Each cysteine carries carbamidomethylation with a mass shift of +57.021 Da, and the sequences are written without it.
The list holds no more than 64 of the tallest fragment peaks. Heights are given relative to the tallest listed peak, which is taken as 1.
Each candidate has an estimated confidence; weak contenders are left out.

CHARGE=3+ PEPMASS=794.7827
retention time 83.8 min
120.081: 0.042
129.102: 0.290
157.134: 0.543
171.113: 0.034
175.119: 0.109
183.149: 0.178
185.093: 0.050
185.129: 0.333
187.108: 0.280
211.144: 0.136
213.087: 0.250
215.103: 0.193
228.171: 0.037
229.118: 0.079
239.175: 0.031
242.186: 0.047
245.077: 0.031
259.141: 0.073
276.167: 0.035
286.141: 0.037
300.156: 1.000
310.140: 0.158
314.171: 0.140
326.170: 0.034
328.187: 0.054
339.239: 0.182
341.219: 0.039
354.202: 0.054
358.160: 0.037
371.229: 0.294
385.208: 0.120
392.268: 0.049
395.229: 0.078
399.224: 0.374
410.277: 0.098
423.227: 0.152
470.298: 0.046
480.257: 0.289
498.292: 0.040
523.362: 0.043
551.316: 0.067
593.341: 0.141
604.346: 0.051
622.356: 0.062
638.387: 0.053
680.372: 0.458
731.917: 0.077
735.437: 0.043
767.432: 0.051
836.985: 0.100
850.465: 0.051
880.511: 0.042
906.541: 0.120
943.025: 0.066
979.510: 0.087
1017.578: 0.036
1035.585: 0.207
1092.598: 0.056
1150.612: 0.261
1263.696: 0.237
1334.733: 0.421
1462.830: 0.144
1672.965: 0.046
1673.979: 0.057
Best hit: AIDVVPDPLKALDELISLGFTR
Confidence in the match: high, 99%
Alternatives: nothing close
Intensity explained: 88%; Bond coverage: 16 of 21; Protein's organism: Treponema denticola; Precursor neutral mass: 2381.326 Da
Annotated peaks:
120.081: 0.042 [imm. F]
129.102: 0.290 [?]
157.134: 0.543 [a_2]
171.113: 0.034 [int LG]
175.119: 0.109 [y_1]
183.149: 0.178 [int PL-CO]
185.093: 0.050 [int PD-CO]
185.129: 0.333 [b_2]
187.108: 0.280 [int DV-CO]
211.144: 0.136 [int PL]
213.087: 0.250 [int PD]
215.103: 0.193 [int DV]
228.171: 0.037 [?]
229.118: 0.079 [int ID]
239.175: 0.031 [?]
242.186: 0.047 [int LK]
245.077: 0.031 [int DE]
259.141: 0.073 [y_2-NH3]
276.167: 0.035 [y_2]
286.141: 0.037 [?]
300.156: 1.000 [b_3]
310.140: 0.158 [int PDP]
314.171: 0.140 [int DVV]
326.170: 0.034 [int DPL]
328.187: 0.054 [int IDV]
339.239: 0.182 [int PLK]
341.219: 0.039 [?]
354.202: 0.054 [?]
358.160: 0.037 [int LDE]
371.229: 0.294 [a_4]
385.208: 0.120 [?]
392.268: 0.049 [?]
395.229: 0.078 [?]
399.224: 0.374 [b_4]
410.277: 0.098 [int PLKA]
423.227: 0.152 [int PDPL]
470.298: 0.046 [a_5]
480.257: 0.289 [y_4]
498.292: 0.040 [b_5]
523.362: 0.043 [int PLKAL]
551.316: 0.067 [b_11-H2O 2+]
593.341: 0.141 [y_5]
604.346: 0.051 [?]
622.356: 0.062 [int PDPLKA]
638.387: 0.053 [int PLKALD]
680.372: 0.458 [y_6]
731.917: 0.077 [y_13 2+]
735.437: 0.043 [?]
767.432: 0.051 [?]
836.985: 0.100 [y_15 2+]
850.465: 0.051 [?]
880.511: 0.042 [?]
906.541: 0.120 [y_8]
943.025: 0.066 [y_17 2+]
979.510: 0.087 [?]
1017.578: 0.036 [y_9-H2O]
1035.585: 0.207 [y_9]
1092.598: 0.056 [?]
1150.612: 0.261 [y_10]
1263.696: 0.237 [y_11]
1334.733: 0.421 [y_12]
1462.830: 0.144 [y_13]
1672.965: 0.046 [y_15]
1673.979: 0.057 [y_15 isotope]

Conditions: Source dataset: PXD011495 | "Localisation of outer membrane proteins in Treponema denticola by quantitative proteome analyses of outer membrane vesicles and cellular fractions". Sample origin: Treponema denticola ATCC 35405. Experimental condition: strain: ATCC 35405. Enzyme: trypsin. Acquisition details: instrument Q Exactive, fragmentation HCD.